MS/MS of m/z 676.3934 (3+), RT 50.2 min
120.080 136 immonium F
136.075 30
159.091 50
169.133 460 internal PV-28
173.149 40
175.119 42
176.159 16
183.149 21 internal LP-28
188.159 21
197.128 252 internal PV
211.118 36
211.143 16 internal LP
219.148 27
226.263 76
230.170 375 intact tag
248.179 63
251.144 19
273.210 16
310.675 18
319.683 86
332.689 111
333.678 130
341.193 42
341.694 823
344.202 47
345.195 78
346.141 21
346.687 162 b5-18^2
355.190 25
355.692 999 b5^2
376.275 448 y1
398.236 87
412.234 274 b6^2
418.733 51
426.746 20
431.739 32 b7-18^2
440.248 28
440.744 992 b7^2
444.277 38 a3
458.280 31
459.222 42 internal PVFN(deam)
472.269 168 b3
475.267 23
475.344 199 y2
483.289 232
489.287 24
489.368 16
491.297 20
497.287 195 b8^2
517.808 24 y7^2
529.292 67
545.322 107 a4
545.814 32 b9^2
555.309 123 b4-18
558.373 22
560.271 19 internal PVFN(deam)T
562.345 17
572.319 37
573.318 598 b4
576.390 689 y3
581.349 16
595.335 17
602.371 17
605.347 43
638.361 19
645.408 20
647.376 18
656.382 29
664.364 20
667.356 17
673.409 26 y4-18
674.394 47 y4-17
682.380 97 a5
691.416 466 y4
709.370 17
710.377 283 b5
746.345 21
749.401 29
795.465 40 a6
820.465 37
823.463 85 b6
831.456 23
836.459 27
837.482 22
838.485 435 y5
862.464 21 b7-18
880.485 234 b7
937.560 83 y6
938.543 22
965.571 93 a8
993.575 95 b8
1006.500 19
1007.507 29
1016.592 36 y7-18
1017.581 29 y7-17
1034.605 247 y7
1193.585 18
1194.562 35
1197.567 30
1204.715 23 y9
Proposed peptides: {"(tmt)-GGQTHLGLPVFN(deam)TVK(tmt)": "99%"}
PTMs: a TMT 6/10/11-plex tag on the N-terminus, deamidation on N12 and a TMT 6/10/11-plex tag on K15; Formula: C87[13C]8H153N21[15N]2O25; Calculated mass: 2026.1617 Da; Matched intensity: 74%; Protein: Succinate--CoA ligase [ADP/GDP-forming] subunit alpha, mitochondrial (SUCLG1, P53597); Residues: 91-105; Protein's organism: Homo sapiens; Precursor neutral mass: 2026.158 Da

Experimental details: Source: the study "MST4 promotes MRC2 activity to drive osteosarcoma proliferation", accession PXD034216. The specimen is from Homo sapiens. Sample conditions: strain: SaOS-2; material: osteosarcoma cells; tmt mix: MST4 overexpression and empty vector control, three replicates each. For digestion, trypsin was used. MS/MS on Orbitrap Fusion, fragmentation by HCD.